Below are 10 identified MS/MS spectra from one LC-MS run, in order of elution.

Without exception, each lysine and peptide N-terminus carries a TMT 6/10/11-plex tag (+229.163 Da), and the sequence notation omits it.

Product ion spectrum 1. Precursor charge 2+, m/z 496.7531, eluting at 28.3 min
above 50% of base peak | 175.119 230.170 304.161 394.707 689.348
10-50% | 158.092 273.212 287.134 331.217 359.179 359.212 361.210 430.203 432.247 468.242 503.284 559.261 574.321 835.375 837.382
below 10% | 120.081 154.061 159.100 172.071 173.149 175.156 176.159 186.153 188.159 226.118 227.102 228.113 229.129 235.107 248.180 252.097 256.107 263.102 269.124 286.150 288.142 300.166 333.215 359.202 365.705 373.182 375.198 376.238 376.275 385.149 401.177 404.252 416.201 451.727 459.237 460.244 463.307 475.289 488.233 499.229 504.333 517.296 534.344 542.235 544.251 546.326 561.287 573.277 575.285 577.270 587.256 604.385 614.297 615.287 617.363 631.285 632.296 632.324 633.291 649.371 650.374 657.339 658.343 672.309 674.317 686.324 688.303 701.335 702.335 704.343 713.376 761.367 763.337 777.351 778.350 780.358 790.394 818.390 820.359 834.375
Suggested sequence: MAAADER (0.99)
Molecular formula: C37[13C]4H70N11[15N]O14S
Share of listed intensity explained: 38%
Order taken from the database: none
Identified fragments:
y1 175.119
y2 304.161
y6 632.296
b1 361.210
b2 432.247
b3 503.284
b4 574.321
b5 689.348
b6 818.390
y1-NH3 158.092
y2-H2O 286.150
y2-NH3 287.134
y3-H2O 401.177
a1 333.215
a2 404.252
a3 475.289
a4 546.326
a6 790.394
cleaved tag 230.170

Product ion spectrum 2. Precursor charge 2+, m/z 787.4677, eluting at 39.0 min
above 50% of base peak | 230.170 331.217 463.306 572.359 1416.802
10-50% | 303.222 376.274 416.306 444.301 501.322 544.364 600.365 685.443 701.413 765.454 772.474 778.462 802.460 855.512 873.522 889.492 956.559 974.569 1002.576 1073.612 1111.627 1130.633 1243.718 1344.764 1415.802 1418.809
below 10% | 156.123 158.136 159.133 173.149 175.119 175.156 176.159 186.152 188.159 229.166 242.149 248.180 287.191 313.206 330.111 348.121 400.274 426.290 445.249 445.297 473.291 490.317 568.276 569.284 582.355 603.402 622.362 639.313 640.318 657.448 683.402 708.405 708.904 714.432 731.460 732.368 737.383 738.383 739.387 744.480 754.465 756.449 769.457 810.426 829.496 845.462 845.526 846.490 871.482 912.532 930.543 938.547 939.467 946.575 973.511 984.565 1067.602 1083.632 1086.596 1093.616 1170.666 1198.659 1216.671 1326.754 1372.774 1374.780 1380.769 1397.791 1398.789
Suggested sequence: TLGALSTTHSK (0.99)
Molecular formula: C63[13C]8H122N16[15N]2O21
Share of listed intensity explained: 71%
Order taken from the database: none
Identified fragments:
y1 376.274
y2 463.306
y3 600.365
y4 701.413
y5 802.460
y6 889.492
y6(2+) 445.249
y7 1002.576
y8 1073.612
y9 1130.633
y10 1243.718
y10(2+) 622.362
b1 331.217
b2 444.301
b3 501.322
b4 572.359
b5 685.443
b6 772.474
b7 873.522
b8 974.569
b9 1111.627
b10 1198.659
y2-H2O 445.297
y3-H2O 582.355
y4-H2O 683.402
y6-H2O 871.482
y7-H2O 984.565
b2-H2O 426.290
b6-H2O 754.465
b7-H2O 855.512
b8-H2O 956.559
b9-H2O 1093.616
a1 303.222
a2 416.306
a4 544.364
a5 657.448
a6 744.480
a7 845.526
a8 946.575
a9 1083.632
a10 1170.666
parent-H2O(2+) 778.462
int. LGA 242.149
cleaved tag 230.170

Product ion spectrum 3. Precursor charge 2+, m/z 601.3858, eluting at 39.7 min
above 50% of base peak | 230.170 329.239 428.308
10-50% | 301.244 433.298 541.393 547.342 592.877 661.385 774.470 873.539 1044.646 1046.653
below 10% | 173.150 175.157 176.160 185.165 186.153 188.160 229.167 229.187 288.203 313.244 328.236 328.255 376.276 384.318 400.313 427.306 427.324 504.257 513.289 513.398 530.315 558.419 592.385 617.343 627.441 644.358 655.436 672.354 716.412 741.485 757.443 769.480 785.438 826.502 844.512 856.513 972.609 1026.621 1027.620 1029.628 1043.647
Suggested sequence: VVINNGK (0.99)
Molecular formula: C48[13C]8H98N12[15N]2O14
Share of listed intensity explained: 82%
Order taken from the database: none
Identified fragments:
y1 376.276
y2 433.298
y3 547.342
y4 661.385
y5 774.470
y6 873.539
b1 329.239
b2 428.308
b3 541.393
b4 655.436
b5 769.480
b6 826.502
y3-NH3 530.315
y4-NH3 644.358
y5-NH3 757.443
y6-NH3 856.513
a1 301.244
a2 400.313
a3 513.398
a4 627.441
a5 741.485
parent-H2O(2+) 592.385
parent-NH3(2+) 592.877
cleaved tag 230.170

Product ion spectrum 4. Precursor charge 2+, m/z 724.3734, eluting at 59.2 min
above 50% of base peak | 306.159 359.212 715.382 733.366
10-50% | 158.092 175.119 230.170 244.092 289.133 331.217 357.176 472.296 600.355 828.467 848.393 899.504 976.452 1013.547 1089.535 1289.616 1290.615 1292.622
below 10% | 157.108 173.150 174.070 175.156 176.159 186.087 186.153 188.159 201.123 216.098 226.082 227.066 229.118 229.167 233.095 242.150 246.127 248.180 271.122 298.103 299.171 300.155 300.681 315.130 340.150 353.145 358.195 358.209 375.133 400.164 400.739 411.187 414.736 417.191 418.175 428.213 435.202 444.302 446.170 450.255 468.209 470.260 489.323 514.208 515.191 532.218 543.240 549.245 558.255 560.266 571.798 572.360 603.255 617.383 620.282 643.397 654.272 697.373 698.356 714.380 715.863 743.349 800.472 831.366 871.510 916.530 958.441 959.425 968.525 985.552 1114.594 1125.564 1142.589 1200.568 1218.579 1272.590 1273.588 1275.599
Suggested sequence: EIQDIANEMR (0.99)
Molecular formula: C57[13C]4H103N16[15N]O21S
Share of listed intensity explained: 80%
Order taken from the database: none
Identified fragments:
y1 175.119
y2 306.159
y3 435.202
y4 549.245
y5 620.282
y6 733.366
y7 848.393
y8 976.452
y9 1089.535
b1 359.212
b2 472.296
b3 600.355
b4 715.382
b5 828.467
b6 899.504
b7 1013.547
b8 1142.589
y1-H2O 157.108
y1-NH3 158.092
y2-NH3 289.133
y3-H2O 417.191
y3-NH3 418.175
y4-NH3 532.218
y5-NH3 603.255
y7-NH3 831.366
y8-H2O 958.441
y8-NH3 959.425
b4-H2O 697.373
b4-NH3 698.356
b8-NH3 1125.564
a1 331.217
a2 444.302
a3 572.360
a5 800.472
a6 871.510
a7 985.552
a8 1114.594
parent-NH3(2+) 715.863
int. AN 186.087
int. DI-CO 201.123
int. QD-CO 216.098
int. DI 229.118
int. IQ 242.150
int. QD 244.092
int. IAN 299.171
int. DIA 300.155
int. ANE 315.130
int. IQD 357.176
int. NEM 375.133
int. QDIA 428.213
int. ANEM 446.170
int. IQDI 470.260
cleaved tag 230.170

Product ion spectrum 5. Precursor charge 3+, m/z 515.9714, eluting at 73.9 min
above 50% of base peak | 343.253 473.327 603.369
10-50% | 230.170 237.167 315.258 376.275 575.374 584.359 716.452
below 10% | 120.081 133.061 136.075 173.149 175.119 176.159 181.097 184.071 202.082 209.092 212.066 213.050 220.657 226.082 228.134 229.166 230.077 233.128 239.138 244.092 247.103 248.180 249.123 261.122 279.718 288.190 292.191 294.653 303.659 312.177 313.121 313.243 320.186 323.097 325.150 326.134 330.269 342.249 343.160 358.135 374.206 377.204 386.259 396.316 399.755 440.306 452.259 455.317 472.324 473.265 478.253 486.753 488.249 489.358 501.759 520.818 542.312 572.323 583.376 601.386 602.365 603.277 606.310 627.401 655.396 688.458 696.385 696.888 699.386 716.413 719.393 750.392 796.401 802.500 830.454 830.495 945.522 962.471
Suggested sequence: IPYLNDQPK (0.99)
Molecular formula: C66[13C]8H118N14[15N]2O19
Share of listed intensity explained: 81%
Order taken from the database: none
Identified fragments:
y1 376.275
y2 473.327
y2(2+) 237.167
y3 601.386
y4 716.413
y5 830.454
b1 343.253
b2 440.306
b3 603.369
b4 716.452
b5 830.495
b6 945.522
y2-H2O 455.317
y3-H2O 583.376
y3-NH3 584.359
y4-NH3 699.386
a1 315.258
a3 575.374
a4 688.458
a5 802.500
int. ND-CO 202.082
int. LN 228.134
int. ND 230.077
int. PY-CO 233.128
int. DQ 244.092
int. PY 261.122
int. LND 343.160
int. NDQ 358.135
int. PYL 374.206
int. PYLN 488.249
int. PYLND 603.277
immonium Y 136.075
cleaved tag 230.170

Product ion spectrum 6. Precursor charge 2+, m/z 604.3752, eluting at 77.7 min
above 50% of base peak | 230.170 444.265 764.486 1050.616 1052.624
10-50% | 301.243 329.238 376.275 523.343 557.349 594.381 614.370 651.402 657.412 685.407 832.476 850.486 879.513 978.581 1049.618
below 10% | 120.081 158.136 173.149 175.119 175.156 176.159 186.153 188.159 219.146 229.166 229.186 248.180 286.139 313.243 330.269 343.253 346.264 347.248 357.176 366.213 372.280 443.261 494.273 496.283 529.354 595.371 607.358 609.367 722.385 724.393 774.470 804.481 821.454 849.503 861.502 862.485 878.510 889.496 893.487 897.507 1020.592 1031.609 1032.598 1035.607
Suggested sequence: VDLGAFK (0.99)
Molecular formula: C51[13C]8H96N10[15N]2O14
Share of listed intensity explained: 70%
Order taken from the database: none
Identified fragments:
y1 376.275
y2 523.343
y3 594.381
y4 651.402
y5 764.486
y6 879.513
b1 329.238
b2 444.265
b3 557.349
b4 614.370
b5 685.407
b6 832.476
y6-H2O 861.502
y6-NH3 862.485
a1 301.243
a3 529.354
a5 657.412
a6 804.481
parent-H2O(2+) 595.371
int. DLG 286.139
int. DLGA 357.176
immonium F 120.081
cleaved tag 230.170

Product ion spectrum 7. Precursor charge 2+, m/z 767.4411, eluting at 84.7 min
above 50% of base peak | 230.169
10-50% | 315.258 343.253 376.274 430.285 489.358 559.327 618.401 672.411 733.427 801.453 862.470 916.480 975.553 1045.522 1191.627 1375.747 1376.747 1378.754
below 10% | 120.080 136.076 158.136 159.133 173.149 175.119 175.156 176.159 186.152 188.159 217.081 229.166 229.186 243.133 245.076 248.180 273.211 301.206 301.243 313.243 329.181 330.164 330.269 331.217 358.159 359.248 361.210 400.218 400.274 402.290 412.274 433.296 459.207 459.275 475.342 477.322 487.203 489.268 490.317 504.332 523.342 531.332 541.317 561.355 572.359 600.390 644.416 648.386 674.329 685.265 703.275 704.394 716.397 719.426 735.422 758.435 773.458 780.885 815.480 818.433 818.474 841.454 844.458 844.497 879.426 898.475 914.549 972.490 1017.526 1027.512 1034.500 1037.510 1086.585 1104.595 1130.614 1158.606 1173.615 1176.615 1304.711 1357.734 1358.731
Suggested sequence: ISELEDELK (0.99)
Molecular formula: C62[13C]8H118N12[15N]2O23
Share of listed intensity explained: 73%
Order taken from the database: none
Identified fragments:
y1 376.274
y2 489.358
y3 618.401
y4 733.427
y5 862.470
y6 975.553
y7 1104.595
y8 1191.627
b1 343.253
b2 430.285
b3 559.327
b4 672.411
b5 801.453
b6 916.480
b7 1045.522
b8 1158.606
y1-NH3 359.248
y3-H2O 600.390
y4-NH3 716.397
y5-H2O 844.458
y7-H2O 1086.585
y8-H2O 1173.615
b2-H2O 412.274
b3-H2O 541.317
b6-H2O 898.475
b7-H2O 1027.512
a1 315.258
a2 402.290
a3 531.332
a4 644.416
a5 773.458
a7 1017.526
a8 1130.614
parent-H2O(2+) 758.435
int. SE 217.081
int. EL 243.133
int. ED 245.076
int. SEL 330.164
int. LED 358.159
int. SELE 459.207
int. ELED 487.203
cleaved tag 230.169

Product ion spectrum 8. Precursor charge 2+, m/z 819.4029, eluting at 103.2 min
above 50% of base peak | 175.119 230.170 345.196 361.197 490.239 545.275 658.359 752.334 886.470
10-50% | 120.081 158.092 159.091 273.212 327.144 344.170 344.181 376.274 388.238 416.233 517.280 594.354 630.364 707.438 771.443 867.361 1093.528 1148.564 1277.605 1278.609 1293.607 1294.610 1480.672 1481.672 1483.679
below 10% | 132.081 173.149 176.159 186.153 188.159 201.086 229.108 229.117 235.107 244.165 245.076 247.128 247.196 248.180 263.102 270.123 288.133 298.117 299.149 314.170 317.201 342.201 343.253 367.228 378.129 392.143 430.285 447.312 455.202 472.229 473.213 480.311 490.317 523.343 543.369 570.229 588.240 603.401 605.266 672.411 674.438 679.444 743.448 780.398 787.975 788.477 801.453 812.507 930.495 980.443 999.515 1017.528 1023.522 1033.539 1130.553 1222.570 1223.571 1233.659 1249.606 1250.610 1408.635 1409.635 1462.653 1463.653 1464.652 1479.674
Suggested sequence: DAELLDFDEWR (0.99)
Molecular formula: C71[13C]4H109N16[15N]O24
Share of listed intensity explained: 74%
Order taken from the database: none
Identified fragments:
y1 175.119
y2 361.197
y3 490.239
y4 605.266
y5 752.334
y6 867.361
y7 980.443
y8 1093.528
y9 1222.570
y10 1293.607
b1 345.196
b2 416.233
b3 545.275
b4 658.359
b5 771.443
b6 886.470
b7 1033.539
b8 1148.564
b9 1277.605
y1-NH3 158.092
y2-NH3 344.170
y3-H2O 472.229
y3-NH3 473.213
y4-NH3 588.240
b8-H2O 1130.553
a1 317.201
a2 388.238
a3 517.280
a4 630.364
a5 743.448
a9 1249.606
int. AE 201.086
int. LD 229.117
int. DF-CO 235.107
int. DE 245.076
int. DF 263.102
int. AEL 314.170
int. LLD 342.201
int. DFD 378.129
int. FDE 392.143
immonium F 120.081
immonium W 159.091
cleaved tag 230.170
y9+i 1223.571
a9+i 1250.610
b9+i 1278.609
y10+i 1294.610

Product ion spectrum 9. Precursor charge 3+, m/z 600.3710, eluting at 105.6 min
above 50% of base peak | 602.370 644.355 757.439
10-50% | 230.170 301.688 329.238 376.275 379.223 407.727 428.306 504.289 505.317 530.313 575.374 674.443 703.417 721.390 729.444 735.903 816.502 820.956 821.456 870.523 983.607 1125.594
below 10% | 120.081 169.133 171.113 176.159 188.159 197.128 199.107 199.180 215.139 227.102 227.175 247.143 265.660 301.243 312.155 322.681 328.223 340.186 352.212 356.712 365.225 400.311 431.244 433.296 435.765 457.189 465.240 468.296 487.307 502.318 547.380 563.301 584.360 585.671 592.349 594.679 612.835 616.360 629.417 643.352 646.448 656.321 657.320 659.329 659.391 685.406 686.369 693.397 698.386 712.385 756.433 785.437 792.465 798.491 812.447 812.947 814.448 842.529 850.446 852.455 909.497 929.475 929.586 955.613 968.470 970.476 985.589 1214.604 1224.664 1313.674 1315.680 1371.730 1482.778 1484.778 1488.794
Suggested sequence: GSGVNILLITPEK (0.99)
Molecular formula: C76[13C]8H145N17[15N]2O23
Share of listed intensity explained: 58%
Order taken from the database: G1-G3
Identified fragments:
y1 376.275
y2 505.317
y3 602.370
y3(2+) 301.688
y4 703.417
y4(2+) 352.212
y5 816.502
y6 929.586
b3 431.244
b4 530.313
b5 644.355
b6 757.439
b7 870.523
b8 983.607
y2-H2O 487.307
y3-H2O 584.360
y4-H2O 685.406
y5-H2O 798.491
a4 502.318
a5 616.360
a6 729.444
a7 842.529
a8 955.613
int. TP-CO 171.113
int. IT-H2O 197.128
int. TP 199.107
int. IL-CO 199.180
int. IT 215.139
int. PE 227.102
int. IL 227.175
int. LIT 328.223
cleaved tag 230.170

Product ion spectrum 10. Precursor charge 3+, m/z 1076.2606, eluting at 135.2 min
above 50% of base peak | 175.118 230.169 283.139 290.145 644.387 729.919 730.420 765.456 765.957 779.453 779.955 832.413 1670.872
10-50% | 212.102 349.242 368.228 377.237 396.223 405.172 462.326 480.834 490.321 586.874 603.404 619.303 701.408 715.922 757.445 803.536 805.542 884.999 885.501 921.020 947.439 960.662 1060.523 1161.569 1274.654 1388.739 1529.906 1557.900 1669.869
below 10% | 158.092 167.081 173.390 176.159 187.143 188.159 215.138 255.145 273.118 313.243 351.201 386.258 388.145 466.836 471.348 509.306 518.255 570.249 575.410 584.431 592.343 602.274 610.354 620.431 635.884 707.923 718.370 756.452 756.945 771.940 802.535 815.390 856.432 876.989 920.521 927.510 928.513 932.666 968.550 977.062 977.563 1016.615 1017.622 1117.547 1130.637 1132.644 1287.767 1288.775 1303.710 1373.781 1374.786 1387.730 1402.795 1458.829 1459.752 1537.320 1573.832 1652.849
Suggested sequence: FILKPDDNGVPNAILTLDNVTLDDR (0.99)
Molecular formula: C138[13C]8H238N34[15N]2O45
Share of listed intensity explained: 79%
Order taken from the database: P5-D6, P11-N12
Identified fragments:
y1 175.118
y2 290.145
y3 405.172
y4 518.255
y5 619.303
y6 718.370
y7 832.413
y8 947.439
y9 1060.523
y10 1161.569
y11 1274.654
y12 1387.730
y15 1669.869
b1 377.237
b2 490.321
b3 603.404
b4 960.662
b4(2+) 480.834
b6(2+) 586.874
b7 1287.767
b7(2+) 644.387
b8(2+) 701.408
b9 1458.829
b9(2+) 729.919
b10 1557.900
b10(2+) 779.453
b12(2+) 884.999
b13(2+) 920.521
b14(2+) 977.062
y1-NH3 158.092
y2-NH3 273.118
y3-NH3 388.145
y5-NH3 602.274
y7-NH3 815.390
y15-NH3 1652.849
b14-NH3(2+) 968.550
b22-H2O(2+) 1402.795
a1 349.242
a2 462.326
a3 575.410
a4 932.666
a10 1529.906
int. LT-CO 187.143
int. PN 212.102
int. LT 215.138
int. PNA 283.139
int. PNAI 396.223
int. LK 471.348
int. PNAIL 509.306
int. ILK 584.431
int. PNAILT 610.354
cleaved tag 230.169
b9(2+)+i 730.420
b10(2+)+i 779.955
b12(2+)+i 885.501
b14(2+)+i 977.563
b7+i 1288.775
y15+i 1670.872

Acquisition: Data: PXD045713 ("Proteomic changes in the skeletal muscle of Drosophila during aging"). Species sampled: Drosophila melanogaster. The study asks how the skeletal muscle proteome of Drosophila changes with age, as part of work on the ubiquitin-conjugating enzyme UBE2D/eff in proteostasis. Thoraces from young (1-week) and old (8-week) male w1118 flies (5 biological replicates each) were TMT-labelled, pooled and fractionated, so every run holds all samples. Conditions of this sample: run type: fraction series; strain: w1118; material: thorax (skeletal muscle), male; mixed conditions: age 1 week and 8 weeks; fraction: 4. Protease for the digest: trypsin. Run on Orbitrap Fusion, fragmented with HCD.